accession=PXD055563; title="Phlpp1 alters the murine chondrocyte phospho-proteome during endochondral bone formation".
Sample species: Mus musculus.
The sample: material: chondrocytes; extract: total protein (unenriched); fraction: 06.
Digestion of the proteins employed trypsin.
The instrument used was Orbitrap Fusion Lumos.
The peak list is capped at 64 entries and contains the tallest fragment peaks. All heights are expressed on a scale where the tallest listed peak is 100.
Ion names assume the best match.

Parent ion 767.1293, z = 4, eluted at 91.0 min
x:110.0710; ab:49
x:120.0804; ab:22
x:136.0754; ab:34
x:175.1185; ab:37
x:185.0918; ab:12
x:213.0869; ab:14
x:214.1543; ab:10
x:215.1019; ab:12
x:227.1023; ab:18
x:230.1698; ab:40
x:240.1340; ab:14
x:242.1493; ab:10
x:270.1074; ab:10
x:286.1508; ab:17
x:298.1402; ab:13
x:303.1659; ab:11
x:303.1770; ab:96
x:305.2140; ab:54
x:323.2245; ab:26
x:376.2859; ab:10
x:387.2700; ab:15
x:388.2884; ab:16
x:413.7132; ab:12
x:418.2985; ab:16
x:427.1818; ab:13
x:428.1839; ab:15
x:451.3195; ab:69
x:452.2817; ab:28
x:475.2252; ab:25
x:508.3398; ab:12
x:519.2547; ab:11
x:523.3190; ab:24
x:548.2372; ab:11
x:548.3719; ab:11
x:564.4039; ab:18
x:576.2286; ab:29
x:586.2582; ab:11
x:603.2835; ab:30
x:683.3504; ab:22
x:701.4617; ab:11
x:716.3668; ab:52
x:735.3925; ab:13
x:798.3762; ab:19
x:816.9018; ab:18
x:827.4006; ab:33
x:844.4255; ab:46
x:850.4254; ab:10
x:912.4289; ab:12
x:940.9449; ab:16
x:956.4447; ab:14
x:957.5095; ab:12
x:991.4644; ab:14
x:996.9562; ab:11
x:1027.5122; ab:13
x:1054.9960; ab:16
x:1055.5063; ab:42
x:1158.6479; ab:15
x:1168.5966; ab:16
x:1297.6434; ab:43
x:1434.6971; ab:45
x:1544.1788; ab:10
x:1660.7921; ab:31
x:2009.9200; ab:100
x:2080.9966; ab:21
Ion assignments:
| m/z | ion |
|---|---|
| 175.1185 | y1 |
| 303.1770 | y2 |
| 475.2252 | y4 |
| 603.2835 | y5 |
| 716.3668 | y6 |
| 844.4255 | y7 |
| 957.5095 | y8 |
| 452.2817 | b1 |
| 523.3190 | b2 |
| 683.3504 | b3 |
| 798.3762 | b4 |
| 956.4447 | b6 |
| 1055.5063 | b7 |
| 1168.5966 | b8 |
| 1297.6434 | b9 |
| 1434.6971 | b10 |
| 1660.7921 | b12 |
| 912.4289 | b13 2+ |
| 940.9449 | b14 2+ |
| 2009.9200 | b15 |
| 1054.9960 | b16 2+ |
| 286.1508 | y2-NH3 |
| 586.2582 | y5-NH3 |
| 827.4006 | y7-NH3 |
| 413.7132 | y7-H2O 2+ |
| 996.9562 | b15-NH3 2+ |
| 1027.5122 | a7 |
| 214.1543 | int IQ-CO |
| 227.1023 | int PE |
| 242.1493 | int IQ |
| 576.2286 | int PEYGE |
| 110.0710 | immonium H |
| 120.0804 | immonium F |
| 136.0754 | immonium Y |
| 305.2140 | tag ion |
Peptide call: (+304.21)-FAC(+57.02)N(+0.98)GTVIEHPEYGEVIQLQGDQR (99%)
Modifications: a TMTpro tag on the N-terminus, carbamidomethylation on C3 and deamidation on N4
Theoretical neutral mass: 3064.4885 Da
Bond coverage: 20 of 23
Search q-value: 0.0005